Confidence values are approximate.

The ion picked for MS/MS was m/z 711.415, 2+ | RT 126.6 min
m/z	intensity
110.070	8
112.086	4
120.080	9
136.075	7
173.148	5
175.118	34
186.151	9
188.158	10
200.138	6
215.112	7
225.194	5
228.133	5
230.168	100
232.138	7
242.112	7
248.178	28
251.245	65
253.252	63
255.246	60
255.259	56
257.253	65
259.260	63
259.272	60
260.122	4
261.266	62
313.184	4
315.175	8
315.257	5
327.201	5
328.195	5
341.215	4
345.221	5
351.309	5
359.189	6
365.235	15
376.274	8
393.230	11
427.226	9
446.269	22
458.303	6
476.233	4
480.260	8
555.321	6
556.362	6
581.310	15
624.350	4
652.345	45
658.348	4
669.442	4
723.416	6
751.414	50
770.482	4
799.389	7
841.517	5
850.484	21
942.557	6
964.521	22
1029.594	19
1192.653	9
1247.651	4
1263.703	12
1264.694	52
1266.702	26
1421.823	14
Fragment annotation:
175.118: y1 +R
232.138: y2 +G
345.221: y3 +I
458.303: y4 +L
770.482: y7 +VVN
841.517: y8 +A
942.557: y9 +T
1029.594: y10 +S
393.230: b1 +(+229.16)-Y
480.260: b2 +S
581.310: b3 +T
652.345: b4 +A
751.414: b5 +V
850.484: b6 +V
964.521: b7 +N
215.112: y2-NH3
328.195: y3-NH3
555.321: y5-NH3
365.235: a1
624.350: a4
723.416: a5
1421.823: precursor
242.112: int(STA-H2O)
260.122: int(STA)
313.184: int(VVN)
327.201: int(VNL)
341.215: int(NLI)
359.189: int(STAV)
112.086: imm. R-NH3
136.075: imm. Y
230.168: cleaved tag
Sequences that fit:
1) (+229.16)-YSTAVVNLIGR, 0.99
Modifications: a TMT 6/10/11-plex tag on the N-terminus | Chemical formula: C61[13C]4H109N16[15N]O18 | Intensity explained: 37% | Backbone bonds with an ion: 10 of 10 | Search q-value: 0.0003 | Observed mass: 1420.815 Da

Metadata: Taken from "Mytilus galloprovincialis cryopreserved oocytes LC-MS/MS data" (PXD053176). Source organism: Mytilus galloprovincialis. Recorded for this sample: material: oocytes; multiplexed conditions: seawater control, DMSO 1.5 M, ethylene glycol 1.5 M, each cryoprotectant with flash freezing or monitored slow freezing; fraction: 7. enzyme=trypsin. Instrument: LTQ Orbitrap Elite.